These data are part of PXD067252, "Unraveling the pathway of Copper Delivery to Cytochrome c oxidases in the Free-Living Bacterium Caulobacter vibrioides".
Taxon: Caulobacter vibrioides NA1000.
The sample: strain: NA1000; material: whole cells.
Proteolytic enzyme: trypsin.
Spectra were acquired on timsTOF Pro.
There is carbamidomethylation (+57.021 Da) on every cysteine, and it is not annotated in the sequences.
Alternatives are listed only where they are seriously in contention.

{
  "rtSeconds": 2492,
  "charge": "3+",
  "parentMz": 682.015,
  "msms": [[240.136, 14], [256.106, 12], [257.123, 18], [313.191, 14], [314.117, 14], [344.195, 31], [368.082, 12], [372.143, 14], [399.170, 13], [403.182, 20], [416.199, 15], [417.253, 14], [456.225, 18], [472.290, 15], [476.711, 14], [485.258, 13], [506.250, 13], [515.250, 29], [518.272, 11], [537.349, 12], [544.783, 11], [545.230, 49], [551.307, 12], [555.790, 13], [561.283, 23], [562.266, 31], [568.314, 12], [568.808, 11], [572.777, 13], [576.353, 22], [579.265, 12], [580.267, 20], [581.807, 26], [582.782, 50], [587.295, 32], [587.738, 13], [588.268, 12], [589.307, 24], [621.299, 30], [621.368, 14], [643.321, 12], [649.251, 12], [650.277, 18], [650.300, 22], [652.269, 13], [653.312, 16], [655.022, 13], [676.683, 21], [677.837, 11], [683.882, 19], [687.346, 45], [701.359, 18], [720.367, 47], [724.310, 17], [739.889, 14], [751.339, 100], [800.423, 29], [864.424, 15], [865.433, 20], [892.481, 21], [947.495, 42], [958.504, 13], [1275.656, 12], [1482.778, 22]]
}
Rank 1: QAGSAFKPFVFLTAM[+15.9949]EAGR
How sure: near certain, 99%
Other possibilities: none
Chemical formula: C93H142N24O26S; Calculated mass: 2043.0248 Da; Share of listed intensity explained: 38%; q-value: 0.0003; Protein: Multimodular transpeptidase-transglycosylase PbpX (pbpX, A0A0H3C6C5); Species: Caulobacter vibrioides; Neutral mass: 2043.023 Da
Peak annotations: {"257.123": "b(3)", "344.195": "internal-PFV", "472.290": "internal-KPFV", "506.250": "y(9)²⁺", "545.230": "b(6)-NH3", "555.790": "y(10)²⁺", "562.266": "b(6)", "579.265": "y(5)", "581.807": "b(11)-H2O²⁺", "650.300": "y(6)", "677.837": "y(12)²⁺", "687.346": "y(7)-CH4SO", "751.339": "y(7)", "800.423": "y(8)-CH4SO", "864.424": "y(8)", "947.495": "y(9)-CH4SO", "958.504": "y(18)²⁺", "1482.778": "y(13)"}